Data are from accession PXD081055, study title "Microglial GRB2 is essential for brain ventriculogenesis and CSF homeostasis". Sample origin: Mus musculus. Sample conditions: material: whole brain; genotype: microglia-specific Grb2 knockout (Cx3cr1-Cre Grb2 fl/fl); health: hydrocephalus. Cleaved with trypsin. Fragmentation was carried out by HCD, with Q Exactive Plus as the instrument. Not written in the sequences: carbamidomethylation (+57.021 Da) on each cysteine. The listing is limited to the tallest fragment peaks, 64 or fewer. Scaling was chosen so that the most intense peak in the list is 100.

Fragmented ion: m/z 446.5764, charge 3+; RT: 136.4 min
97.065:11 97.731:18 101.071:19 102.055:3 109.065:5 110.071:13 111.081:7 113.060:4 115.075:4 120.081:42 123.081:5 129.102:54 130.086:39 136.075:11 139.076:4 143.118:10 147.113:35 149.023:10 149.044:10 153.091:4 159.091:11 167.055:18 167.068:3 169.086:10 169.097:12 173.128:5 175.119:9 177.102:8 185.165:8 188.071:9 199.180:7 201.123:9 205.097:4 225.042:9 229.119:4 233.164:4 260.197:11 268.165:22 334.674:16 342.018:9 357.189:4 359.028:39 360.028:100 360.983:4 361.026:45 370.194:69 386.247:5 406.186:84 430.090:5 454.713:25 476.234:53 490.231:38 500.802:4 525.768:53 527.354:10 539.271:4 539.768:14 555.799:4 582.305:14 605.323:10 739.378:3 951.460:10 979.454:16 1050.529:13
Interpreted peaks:
ion	m/z
y1 +K	147.113
y2 +I	260.197
y5 +PAV	527.354
y10++	555.799
b10	979.454
y1-H2O	129.102
y1-NH3	130.086
a2	101.071
a10	951.460
immonium F	120.081
Rank 1: GAVLFGLDPAVIK with a calcium ion in place of two protons (+37.947 Da); the site is not settled, 0.65; alternatively something else, 0.35
Observed mass: 1336.707 Da